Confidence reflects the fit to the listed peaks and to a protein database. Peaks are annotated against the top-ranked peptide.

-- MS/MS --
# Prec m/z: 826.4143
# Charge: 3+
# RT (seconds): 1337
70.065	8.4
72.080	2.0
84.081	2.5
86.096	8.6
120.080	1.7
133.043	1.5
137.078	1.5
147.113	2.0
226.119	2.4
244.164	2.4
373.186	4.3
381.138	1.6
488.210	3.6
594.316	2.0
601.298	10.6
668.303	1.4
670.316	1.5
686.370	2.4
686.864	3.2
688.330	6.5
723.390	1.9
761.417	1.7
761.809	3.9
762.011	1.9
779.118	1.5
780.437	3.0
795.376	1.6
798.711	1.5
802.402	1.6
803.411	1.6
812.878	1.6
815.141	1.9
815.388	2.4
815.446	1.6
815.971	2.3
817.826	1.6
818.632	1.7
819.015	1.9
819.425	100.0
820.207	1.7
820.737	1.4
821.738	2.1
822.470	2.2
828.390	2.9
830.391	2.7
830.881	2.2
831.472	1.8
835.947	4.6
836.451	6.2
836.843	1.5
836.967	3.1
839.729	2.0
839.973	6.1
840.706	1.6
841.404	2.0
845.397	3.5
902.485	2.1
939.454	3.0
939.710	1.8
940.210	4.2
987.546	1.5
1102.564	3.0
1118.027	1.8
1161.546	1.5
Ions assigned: y1 +K (147.113) | y9 (987.546) | y10 +D (1102.564) | b7 (815.446) | b10 +QCD (1161.546) | b12++ +TL (688.330) | parent-NH3+++ (820.737) | immonium P (70.065) | immonium V (72.080) | immonium K-NH3 (84.081) | immonium L/I (86.096) | immonium F (120.080)
Plausible peptides: {"ETRPLAFQCDTLDNNEIVASIK": "uncertain"}
Measured neutral mass: 2476.221 Da

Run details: Species: Equus caballus. The study examines how cryopreservation changes the proteome of stallion spermatozoa. It uses a split-sample design: each ejaculate was divided into a fresh aliquot and a frozen-thawed aliquot. Samples were pooled per stallion before LC-MS/MS proteomics. The sample: material: spermatozoa; method: UHPLC-Q-TOF MS/MS, positive mode. The proteins were cleaved with trypsin. Fragmentation by CID.